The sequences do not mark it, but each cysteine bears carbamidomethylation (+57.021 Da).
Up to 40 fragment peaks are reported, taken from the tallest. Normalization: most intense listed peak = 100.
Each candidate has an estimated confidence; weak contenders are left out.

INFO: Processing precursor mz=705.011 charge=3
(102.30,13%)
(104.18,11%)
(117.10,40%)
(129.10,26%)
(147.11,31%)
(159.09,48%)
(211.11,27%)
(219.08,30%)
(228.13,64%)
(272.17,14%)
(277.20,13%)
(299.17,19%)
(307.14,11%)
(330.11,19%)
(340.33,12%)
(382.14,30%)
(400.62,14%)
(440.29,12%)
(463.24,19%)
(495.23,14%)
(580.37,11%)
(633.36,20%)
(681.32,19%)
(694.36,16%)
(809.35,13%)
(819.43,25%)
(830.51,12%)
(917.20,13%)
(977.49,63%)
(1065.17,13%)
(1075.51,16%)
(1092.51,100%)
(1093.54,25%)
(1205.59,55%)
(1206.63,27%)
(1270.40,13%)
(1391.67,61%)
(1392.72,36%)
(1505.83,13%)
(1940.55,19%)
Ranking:
* VQAM(+15.99)YIWIDGTGEGLRCK (prob. 99%)
PTMs: oxidation on M4 | Molecular formula: C92H145N25O28S2 | Cleavages seen: 11 of 17 | Precursor neutral mass: 2112.011 Da
Identified fragments: 129.10 -> y1-H2O, 147.11 -> y1, 159.09 -> W immonium, 211.11 -> b2-NH3, 219.08 -> AM(+15.99) internal, 228.13 -> b2, 299.17 -> b3, 307.14 -> y2, 382.14 -> AM(+15.99)Y internal, 463.24 -> y3, 495.23 -> AM(+15.99)YI internal, 633.36 -> y5, 819.43 -> y7, 977.49 -> y9, 1092.51 -> y10, 1205.59 -> y11, 1391.67 -> y12

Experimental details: This one is from Homo sapiens. Cleavage enzyme: trypsin. Fragmentation method: HCD.